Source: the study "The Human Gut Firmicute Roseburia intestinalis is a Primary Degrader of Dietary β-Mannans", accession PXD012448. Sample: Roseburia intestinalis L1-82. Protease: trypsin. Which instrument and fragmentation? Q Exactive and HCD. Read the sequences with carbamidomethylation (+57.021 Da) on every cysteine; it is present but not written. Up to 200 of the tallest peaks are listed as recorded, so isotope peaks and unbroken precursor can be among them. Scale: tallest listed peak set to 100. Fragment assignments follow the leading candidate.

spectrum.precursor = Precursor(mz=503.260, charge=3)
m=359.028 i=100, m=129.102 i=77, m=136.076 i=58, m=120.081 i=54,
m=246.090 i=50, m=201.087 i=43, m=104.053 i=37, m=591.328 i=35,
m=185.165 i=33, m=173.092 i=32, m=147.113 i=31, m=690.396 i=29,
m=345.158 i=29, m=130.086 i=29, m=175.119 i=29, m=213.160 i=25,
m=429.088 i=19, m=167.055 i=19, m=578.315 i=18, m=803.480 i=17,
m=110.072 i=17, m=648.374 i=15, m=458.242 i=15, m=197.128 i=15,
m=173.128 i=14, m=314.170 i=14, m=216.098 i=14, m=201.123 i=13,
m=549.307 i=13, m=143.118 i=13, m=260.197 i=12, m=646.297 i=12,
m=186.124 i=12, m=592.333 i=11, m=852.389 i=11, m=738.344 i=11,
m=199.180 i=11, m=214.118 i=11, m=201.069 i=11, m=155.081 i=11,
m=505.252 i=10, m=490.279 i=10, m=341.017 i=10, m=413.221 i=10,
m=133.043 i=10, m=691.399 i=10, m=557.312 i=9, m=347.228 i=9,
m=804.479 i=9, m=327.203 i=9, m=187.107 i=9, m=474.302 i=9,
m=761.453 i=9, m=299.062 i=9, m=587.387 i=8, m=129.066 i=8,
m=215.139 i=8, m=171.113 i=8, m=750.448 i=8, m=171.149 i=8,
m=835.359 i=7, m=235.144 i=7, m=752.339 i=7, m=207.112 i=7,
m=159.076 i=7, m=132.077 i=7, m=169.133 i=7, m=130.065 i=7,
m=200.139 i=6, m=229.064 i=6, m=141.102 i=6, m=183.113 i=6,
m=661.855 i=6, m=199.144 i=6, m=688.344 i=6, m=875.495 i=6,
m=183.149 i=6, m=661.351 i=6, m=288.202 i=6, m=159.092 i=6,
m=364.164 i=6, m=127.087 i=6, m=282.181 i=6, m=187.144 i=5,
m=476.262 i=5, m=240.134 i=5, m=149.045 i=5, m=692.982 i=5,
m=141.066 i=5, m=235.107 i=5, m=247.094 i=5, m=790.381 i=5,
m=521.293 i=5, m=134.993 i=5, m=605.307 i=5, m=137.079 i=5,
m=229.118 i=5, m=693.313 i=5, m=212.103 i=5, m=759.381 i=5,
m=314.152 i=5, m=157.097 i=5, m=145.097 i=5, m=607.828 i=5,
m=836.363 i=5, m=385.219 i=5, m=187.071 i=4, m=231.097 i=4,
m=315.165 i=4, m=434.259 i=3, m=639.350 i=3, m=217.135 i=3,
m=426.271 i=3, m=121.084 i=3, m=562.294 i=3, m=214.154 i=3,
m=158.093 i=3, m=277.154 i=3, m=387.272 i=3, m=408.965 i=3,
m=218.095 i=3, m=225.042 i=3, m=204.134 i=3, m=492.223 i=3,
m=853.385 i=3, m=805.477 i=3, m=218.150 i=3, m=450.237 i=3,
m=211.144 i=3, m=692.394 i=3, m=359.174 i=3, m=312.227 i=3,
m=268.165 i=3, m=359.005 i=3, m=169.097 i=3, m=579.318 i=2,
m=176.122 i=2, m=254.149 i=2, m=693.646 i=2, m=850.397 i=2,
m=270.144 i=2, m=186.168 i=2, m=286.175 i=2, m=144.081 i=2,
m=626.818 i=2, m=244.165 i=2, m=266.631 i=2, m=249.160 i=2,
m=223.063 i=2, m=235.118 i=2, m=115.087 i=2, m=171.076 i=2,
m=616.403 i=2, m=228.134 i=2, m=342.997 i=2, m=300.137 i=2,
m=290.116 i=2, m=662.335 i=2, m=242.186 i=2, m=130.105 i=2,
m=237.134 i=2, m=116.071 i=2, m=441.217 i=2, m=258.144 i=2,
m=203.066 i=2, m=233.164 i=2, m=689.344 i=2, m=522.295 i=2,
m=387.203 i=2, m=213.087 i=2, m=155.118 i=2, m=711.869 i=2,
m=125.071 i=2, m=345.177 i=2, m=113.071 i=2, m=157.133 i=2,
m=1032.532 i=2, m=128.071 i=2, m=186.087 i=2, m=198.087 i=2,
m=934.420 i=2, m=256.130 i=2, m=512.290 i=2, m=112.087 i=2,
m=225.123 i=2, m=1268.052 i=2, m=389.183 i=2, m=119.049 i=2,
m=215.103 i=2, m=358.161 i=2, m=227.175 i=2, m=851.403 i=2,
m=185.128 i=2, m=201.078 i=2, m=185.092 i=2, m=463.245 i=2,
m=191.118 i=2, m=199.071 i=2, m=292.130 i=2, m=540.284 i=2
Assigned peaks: 147.113 y1, 260.197 y2, 347.228 y3, 434.259 y4, 521.293 y5, 578.315 y6, 738.344 y7, 852.389 y8, 246.090 b2, 345.158 b3, 458.242 b4, 557.312 b5, 129.102 y1-18, 130.086 y1-17, 242.186 y2-18, 835.359 y8-17, 934.420 y9-17, 229.064 b2-17, 441.217 b4-17, 540.284 b5-17, 639.350 b6-17, 218.095 a2, 104.053 M immonium, 133.043 C(cam) immonium, 130.105 y1-18 isotope, 247.094 b2 isotope, 522.295 y5 isotope, 579.318 y6 isotope, 836.363 y8-17 isotope, 853.385 y8 isotope
Leading candidate: MNVLVVNCGSSSLK [0.99]
Modified residues: only the fixed ones | Intensity explained: 24% | Cleavages seen: 12 of 13 | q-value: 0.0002 | Protein match: Acetate kinase (ackA, C7GEX0) | Residues: 1-14 | Species: Roseburia intestinalis | Stretches of unproven order: M1-N2